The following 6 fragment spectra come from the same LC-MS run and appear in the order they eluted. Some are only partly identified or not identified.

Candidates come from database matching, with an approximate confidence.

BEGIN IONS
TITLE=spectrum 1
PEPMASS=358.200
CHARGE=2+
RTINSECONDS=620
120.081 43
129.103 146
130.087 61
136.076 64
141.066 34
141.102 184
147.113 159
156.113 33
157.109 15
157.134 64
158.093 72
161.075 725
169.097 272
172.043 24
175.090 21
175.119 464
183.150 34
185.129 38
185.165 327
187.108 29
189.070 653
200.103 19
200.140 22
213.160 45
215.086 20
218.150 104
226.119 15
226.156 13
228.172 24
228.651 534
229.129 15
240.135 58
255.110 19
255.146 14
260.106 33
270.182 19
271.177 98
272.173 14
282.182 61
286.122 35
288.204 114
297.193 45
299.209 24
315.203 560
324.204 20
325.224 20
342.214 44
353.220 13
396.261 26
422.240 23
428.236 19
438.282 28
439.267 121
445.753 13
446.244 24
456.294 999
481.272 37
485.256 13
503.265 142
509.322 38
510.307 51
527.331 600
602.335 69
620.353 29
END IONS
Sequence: GMAPALR
Reliability: highly likely, 85%
Molecular formula: C30H54N10O8S
Matched intensity: 68%
Annotated peaks:
internal-AP-CO	141.102
y1-H2O	157.109
internal-AL-CO	157.134
y1-NH3	158.093
a2	161.075
internal-AP	169.097
y1	175.119
internal-AL	185.129
b2	189.070
y4²⁺	228.651
internal-APA	240.135
b3	260.106
y2-NH3	271.177
internal-PAL	282.182
y2	288.204
y3-NH3	342.214
internal-APAL	353.220
y4-H2O	438.282
y4-NH3	439.267
y4	456.294
y5-NH3	510.307
y5	527.331

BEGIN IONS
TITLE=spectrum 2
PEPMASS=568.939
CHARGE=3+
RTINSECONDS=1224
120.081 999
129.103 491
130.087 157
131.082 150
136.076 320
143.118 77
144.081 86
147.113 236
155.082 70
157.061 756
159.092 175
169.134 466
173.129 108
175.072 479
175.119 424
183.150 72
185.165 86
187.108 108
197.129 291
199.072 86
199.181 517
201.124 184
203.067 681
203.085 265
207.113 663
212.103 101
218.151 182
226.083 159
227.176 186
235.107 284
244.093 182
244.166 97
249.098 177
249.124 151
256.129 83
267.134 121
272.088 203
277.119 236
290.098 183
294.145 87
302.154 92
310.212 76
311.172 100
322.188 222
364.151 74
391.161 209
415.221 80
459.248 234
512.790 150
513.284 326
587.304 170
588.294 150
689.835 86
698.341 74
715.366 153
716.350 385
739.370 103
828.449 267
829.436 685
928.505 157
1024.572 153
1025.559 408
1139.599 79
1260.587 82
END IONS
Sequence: SDSFENPVLQ[+0.9840]QHFR
Reliability: more likely than not, 70%
Runners-up: SDSFENPVLQQ[+0.9840]HFR (less likely, 30%)
Annotated peaks (best match):
Imm-F	120.081
a2	175.072
y1	175.119
b2	203.067
b3-H2O	272.088
b3	290.098
internal-PVL	310.212
internal-NPV	311.172
y2	322.188
internal-SFE	364.151
internal-FEN	391.161
y6²⁺	415.221
y3	459.248
y8²⁺	513.284
y4	587.304
y5	716.350
y6	829.436
y7	928.505
y8	1025.559
y9	1139.599

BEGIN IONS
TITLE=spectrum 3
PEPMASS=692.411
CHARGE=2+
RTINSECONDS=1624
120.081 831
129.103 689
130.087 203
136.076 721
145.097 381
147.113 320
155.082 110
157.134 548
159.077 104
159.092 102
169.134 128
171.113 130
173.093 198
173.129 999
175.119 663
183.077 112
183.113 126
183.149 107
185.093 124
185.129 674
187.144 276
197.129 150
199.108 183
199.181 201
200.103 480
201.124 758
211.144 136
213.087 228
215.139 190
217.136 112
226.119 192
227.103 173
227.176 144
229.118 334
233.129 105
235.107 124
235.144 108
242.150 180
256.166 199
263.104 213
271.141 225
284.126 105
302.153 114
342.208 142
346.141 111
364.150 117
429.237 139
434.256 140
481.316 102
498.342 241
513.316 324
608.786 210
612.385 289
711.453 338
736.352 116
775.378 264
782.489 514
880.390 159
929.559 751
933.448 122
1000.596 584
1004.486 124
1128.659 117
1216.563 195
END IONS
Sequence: ALAQAFAVNPLLR
Reliability: almost certain, 99%
Molecular formula: C64H106N18O16
Matched intensity: 35%
Annotated peaks:
Imm-F	120.081
a2	157.134
y1	175.119
b2	185.129
b3	256.166
internal-AQA	271.141
y4-NH3	481.316
y4	498.342
y5	612.385
y6	711.453
y7	782.489
y8	929.559
y9	1000.596
y10	1128.659

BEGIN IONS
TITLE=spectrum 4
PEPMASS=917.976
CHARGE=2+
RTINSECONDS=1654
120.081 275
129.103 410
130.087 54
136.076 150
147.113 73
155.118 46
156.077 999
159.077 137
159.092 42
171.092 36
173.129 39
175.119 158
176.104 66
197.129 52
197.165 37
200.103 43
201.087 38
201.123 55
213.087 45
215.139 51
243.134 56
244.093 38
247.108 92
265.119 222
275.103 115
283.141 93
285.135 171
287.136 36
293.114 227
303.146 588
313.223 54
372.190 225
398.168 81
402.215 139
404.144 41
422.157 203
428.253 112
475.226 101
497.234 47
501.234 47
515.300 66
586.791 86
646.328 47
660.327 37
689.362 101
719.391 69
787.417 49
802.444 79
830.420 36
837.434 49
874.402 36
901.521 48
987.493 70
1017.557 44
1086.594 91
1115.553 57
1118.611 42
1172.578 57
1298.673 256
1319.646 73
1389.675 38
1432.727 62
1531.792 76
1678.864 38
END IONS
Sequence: none found

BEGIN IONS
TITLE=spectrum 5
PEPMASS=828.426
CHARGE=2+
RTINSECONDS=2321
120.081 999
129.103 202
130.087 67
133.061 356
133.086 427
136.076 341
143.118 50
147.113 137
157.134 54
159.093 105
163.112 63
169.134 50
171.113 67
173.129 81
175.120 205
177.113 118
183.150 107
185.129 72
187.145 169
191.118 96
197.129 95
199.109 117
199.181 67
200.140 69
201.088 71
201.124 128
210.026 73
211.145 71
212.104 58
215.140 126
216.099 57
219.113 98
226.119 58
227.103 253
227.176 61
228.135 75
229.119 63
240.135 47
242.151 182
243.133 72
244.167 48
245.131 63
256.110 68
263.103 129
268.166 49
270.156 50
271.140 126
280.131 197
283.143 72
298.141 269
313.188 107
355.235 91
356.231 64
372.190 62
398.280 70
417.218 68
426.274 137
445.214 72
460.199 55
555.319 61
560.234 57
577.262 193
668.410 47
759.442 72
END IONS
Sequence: AGLLALEFYTPEAFN
Reliability: highly likely, 90%
Molecular formula: C79H114N16O23
Matched intensity: 39%
Annotated peaks:
Imm-F	120.081
y1	133.061
Imm-Y	136.076
b3	242.151
y2-NH3	263.103
y2	280.131
internal-PEA	298.141
b4	355.235
a5	398.280
b5	426.274
y5-NH3	560.234
y5	577.262

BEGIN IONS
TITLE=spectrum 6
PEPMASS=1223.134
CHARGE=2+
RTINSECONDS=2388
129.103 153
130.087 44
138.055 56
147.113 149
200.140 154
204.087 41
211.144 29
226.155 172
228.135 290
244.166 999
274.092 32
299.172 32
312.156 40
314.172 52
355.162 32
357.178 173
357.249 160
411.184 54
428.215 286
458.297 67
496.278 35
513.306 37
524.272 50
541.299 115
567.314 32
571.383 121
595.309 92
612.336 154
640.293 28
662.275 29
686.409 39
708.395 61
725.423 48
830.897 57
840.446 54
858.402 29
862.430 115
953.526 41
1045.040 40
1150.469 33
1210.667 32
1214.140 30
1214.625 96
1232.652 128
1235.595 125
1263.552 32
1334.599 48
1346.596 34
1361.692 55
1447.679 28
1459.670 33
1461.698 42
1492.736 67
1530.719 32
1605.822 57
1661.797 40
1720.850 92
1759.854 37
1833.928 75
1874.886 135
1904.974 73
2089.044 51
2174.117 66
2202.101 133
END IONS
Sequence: NLEALALDLMEPEQAVDLTLPK with a sodium ion in place of a proton (+21.982 Da); the site is not settled
Reliability: highly likely, 90%
Annotated peaks:
y1-H2O	129.103
y1-NH3	130.087
y1	147.113
a2	200.140
internal-LP	211.144
y2-H2O	226.155
b2	228.135
y2	244.166
internal-QAV	299.172
internal-LEA	314.172
internal-PEQ	355.162
b3	357.178
y3	357.249
b4-NH3	411.184
b4	428.215
y4	458.297
a5	513.306
b5-NH3	524.272
b5	541.299
y5	571.383
b6-NH3	595.309
b6	612.336
internal-PEQAVD	640.293
y6	686.409
b7-NH3	708.395
b7	725.423
b8	840.446
b9	953.526
y19²⁺	1045.040
y11	1210.667
p-H2O²⁺	1214.140
p-NH3²⁺	1214.625
b11	1235.595
y12	1361.692
b13	1461.698
y13	1492.736
y14	1605.822
y15	1720.850
b16	1759.854
y16	1833.928
b17	1874.886
y17	1904.974
a20	2174.117
b20	2202.101

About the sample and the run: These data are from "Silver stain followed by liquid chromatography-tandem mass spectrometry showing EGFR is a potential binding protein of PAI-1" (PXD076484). Taxonomy: Homo sapiens. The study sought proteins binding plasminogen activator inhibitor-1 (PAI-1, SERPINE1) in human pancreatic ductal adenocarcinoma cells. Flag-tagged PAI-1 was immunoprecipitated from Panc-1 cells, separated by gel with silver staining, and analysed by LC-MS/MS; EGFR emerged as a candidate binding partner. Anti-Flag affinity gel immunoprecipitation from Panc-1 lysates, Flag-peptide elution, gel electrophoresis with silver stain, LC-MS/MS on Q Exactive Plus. The protease here was trypsin. Acquisition: HCD on Q Exactive Plus.